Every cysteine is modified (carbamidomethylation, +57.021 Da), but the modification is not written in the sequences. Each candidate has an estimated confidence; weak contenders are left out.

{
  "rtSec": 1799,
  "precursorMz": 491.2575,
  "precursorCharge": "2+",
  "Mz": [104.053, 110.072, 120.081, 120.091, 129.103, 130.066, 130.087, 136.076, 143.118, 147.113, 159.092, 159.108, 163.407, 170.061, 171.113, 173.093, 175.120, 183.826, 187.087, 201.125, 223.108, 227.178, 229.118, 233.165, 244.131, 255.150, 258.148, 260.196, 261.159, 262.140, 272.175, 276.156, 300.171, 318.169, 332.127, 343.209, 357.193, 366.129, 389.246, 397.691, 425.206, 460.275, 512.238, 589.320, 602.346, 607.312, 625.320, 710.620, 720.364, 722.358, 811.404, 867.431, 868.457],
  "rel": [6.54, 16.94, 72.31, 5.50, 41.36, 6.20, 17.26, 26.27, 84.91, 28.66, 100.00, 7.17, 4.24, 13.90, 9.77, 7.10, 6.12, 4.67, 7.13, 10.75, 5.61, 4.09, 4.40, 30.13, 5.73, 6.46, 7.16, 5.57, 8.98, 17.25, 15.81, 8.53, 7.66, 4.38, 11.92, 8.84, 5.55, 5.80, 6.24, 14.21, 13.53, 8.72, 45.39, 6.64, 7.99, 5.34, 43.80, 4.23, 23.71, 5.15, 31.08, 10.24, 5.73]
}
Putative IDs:
1. GLWLSYDK (0.99)
Chemical formula: C47H68N10O13; Calculated mass: 980.4967 Da; Precursor mass error: +3.8 ppm; Share of listed intensity explained: 63%; Bond coverage: 6 of 7; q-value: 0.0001; Observed mass: 980.500 Da
Annotation: 147.113 [y1], 262.140 [y2], 425.206 [y3], 512.238 [y4], 625.320 [y5], 811.404 [y6], 171.113 [b2], 357.193 [b3], 720.364 [b6], 129.103 [y1-H2O], 130.087 [y1-NH3], 244.131 [y2-H2O], 607.312 [y5-H2O], 397.691 [y6-NH3²⁺], 143.118 [a2], 201.125 [LS internal], 272.175 [LW-CO internal], 300.171 [LW internal], 366.129 [SYD internal], 136.076 [imm(Y)], 159.092 [imm(W)]

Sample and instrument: Sample conditions: organism: Plasmodium falciparum; strain: NF54; extract: streptavidin pull-down of biotinylated proteins; method: nanoLC-MS/MS Orbitrap Exploris 480 DDA positive mode. Proteolysis: trypsin. Fragmentation was carried out by HCD.